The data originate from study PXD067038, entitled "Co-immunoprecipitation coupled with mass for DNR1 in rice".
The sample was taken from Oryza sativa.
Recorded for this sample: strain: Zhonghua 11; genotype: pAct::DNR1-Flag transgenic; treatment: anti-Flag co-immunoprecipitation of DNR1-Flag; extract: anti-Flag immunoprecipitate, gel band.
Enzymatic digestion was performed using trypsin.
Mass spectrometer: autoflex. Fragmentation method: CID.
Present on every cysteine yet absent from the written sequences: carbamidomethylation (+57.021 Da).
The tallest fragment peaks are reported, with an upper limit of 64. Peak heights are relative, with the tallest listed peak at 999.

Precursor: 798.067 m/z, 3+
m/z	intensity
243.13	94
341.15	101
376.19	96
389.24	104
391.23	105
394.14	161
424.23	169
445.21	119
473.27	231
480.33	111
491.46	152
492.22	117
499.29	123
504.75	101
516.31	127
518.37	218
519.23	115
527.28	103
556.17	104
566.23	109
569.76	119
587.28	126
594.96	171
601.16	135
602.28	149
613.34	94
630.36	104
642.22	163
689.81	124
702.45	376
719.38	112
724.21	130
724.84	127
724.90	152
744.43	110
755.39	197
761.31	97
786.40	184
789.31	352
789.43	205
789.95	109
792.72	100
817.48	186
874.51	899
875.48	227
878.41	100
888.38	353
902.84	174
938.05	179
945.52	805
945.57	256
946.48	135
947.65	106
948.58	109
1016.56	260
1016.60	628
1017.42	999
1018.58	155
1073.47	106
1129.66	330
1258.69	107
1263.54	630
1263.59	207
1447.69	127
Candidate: VFPDGAGEDFVEIAAGDLVVFPK (very likely)
Chemical formula: C112H166N24O34; Bond coverage: 10 of 22; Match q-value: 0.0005; Order not fixed by the main ion series: V1-A6, G7-D9, F10-V11, L18-V20, F21-K23
Peaks accounted for:
int. EI 243.13
int. FVE 376.19
y3 391.23
y9²⁺ 473.27
b6 587.28
y6 702.45
y7 817.48
y8 874.51
b9 888.38
y9 945.52
y10 1016.60
b10-H2O 1017.42
y11 1129.66
y12 1258.69
b12 1263.54
b14 1447.69